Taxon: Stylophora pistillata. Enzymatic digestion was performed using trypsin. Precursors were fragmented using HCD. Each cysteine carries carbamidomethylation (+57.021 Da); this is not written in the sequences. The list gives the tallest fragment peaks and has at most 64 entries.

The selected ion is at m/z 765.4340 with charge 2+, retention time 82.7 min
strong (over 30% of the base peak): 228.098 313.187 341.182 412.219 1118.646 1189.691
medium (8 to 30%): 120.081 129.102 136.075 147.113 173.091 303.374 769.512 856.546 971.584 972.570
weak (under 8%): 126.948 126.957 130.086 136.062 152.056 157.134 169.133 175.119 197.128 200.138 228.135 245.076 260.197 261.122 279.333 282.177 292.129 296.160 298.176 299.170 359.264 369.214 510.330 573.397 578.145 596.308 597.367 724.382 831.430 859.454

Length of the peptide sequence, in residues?
Peptide length = 14 residues.

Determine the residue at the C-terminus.
It is lysine (K).

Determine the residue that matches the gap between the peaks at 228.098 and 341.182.
The difference is 113.084, which corresponds to leucine or isoleucine (L/I), residue mass 113.084.

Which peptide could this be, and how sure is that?
(+42.01)-ANLAFDSPVTLVIK
Match probability: 99%

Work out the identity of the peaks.
imm. F: 120.081
y1-18: 129.102
y1-17: 130.086
y1: 147.113
internal-PV-28: 169.133
internal-PV: 197.128
internal-NL-28: 200.138
b2: 228.098
internal-NL: 228.135
y2: 260.197
internal-PVT: 298.176
internal-NLA: 299.170
a3: 313.187
b3: 341.182
y3: 359.264
b4: 412.219
internal-PVTLV: 510.330
y5: 573.397
y7: 769.512
y8: 856.546
y9: 971.584
y10: 1118.646
y11: 1189.691

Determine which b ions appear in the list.
b2, b3 and b4.